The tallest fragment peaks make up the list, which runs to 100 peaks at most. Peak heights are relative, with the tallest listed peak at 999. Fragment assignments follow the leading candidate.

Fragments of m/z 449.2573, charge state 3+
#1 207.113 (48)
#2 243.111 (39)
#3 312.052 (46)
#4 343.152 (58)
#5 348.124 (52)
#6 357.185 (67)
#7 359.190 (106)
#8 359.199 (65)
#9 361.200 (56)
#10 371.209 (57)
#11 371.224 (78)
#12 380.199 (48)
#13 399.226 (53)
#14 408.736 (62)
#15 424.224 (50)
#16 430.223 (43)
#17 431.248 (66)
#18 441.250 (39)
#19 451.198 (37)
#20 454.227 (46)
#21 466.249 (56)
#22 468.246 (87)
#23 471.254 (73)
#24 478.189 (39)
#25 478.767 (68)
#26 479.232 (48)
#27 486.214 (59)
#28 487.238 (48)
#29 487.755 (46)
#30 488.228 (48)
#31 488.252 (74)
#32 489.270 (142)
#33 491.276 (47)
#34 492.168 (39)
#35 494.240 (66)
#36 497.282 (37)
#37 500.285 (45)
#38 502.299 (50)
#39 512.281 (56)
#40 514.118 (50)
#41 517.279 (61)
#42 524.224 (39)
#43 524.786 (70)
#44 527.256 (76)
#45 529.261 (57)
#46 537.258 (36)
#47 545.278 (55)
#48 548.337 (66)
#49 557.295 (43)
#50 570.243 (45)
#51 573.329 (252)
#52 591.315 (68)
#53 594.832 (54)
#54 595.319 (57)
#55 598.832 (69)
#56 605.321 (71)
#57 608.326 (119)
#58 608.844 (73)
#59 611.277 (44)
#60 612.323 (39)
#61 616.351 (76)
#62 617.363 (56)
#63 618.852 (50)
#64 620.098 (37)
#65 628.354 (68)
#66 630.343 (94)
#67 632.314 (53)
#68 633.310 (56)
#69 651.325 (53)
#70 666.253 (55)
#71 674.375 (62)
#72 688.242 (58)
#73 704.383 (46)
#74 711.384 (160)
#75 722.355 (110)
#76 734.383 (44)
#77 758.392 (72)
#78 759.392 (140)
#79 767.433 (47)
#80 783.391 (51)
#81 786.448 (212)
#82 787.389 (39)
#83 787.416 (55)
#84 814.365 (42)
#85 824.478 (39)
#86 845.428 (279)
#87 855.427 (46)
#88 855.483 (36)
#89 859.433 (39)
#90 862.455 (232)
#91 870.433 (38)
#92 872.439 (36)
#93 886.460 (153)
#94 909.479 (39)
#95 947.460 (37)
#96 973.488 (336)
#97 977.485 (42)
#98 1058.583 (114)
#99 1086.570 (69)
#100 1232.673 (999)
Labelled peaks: 617.363: y5; 573.329: y10++; 1232.673: y11; 628.354: b6; 973.488: b9; 1086.570: b10; 608.326: y11-NH3++; 1058.583: a10
Peptide candidates:
* LSSIINTDELLK (0.45)

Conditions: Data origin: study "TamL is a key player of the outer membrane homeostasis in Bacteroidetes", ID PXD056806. Origin (species): Flavobacterium johnsoniae. Conditions of this sample: medium: CYE medium. Proteins were proteolysed with trypsin. These spectra were measured on timsTOF Pro.